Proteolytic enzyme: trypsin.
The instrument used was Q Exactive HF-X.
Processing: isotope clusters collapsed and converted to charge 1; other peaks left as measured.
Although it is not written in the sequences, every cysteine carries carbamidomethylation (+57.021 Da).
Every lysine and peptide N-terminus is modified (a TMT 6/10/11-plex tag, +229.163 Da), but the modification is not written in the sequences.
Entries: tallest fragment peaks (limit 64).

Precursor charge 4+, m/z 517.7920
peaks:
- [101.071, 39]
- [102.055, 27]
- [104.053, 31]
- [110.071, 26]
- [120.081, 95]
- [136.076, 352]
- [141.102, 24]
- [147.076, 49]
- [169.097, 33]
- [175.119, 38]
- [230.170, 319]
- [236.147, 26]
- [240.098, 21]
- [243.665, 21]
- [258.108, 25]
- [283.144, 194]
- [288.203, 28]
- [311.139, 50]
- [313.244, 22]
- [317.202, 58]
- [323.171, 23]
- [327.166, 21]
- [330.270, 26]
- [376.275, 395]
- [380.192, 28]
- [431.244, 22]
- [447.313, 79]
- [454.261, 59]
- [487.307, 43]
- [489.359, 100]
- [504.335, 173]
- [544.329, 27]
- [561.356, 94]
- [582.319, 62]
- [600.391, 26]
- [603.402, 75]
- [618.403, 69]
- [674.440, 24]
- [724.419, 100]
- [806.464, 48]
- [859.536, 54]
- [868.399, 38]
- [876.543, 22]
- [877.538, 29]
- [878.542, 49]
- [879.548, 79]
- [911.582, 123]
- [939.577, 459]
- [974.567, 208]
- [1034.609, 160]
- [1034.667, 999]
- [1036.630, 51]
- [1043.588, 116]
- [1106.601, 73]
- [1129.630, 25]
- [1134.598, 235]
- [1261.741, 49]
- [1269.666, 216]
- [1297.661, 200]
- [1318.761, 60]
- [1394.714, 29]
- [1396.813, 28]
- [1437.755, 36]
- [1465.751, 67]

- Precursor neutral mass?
  Taking the proton mass 1.00728 off the m/z and then multiplying by 4 gives 2067.139 Da.

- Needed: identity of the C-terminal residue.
  Lysine [K].

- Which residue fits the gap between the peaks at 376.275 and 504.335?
  Gap: 128.060 | Match: glutamine (Q) | Residue mass: 128.059

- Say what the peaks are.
  376.275 y1, 504.335 y2, 603.402 y3, 674.440 y4, 431.244 b2, 859.536 b4, 974.567 b5, 1134.598 b6, 1297.661 b7, 1394.714 b8, 1465.751 b9, 487.307 y2-17, 1106.601 a6, 1269.666 a7, 1437.755 a9, 544.329 int AKD, 101.071 immonium Q, 136.076 immonium Y, 230.170 intact tag

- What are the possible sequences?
  NSAKDCYPAVQK
Confidence: secure, 98%

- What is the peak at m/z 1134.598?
  The peak at m/z 1134.598 is the ion b6, which here means the first 6 residues (NSAKDC), charge 1+.

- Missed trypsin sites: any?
  The peptide has 1, after K4.

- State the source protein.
  Importin subunit beta-1 (KPNB1, Q14974), residues 538 to 549.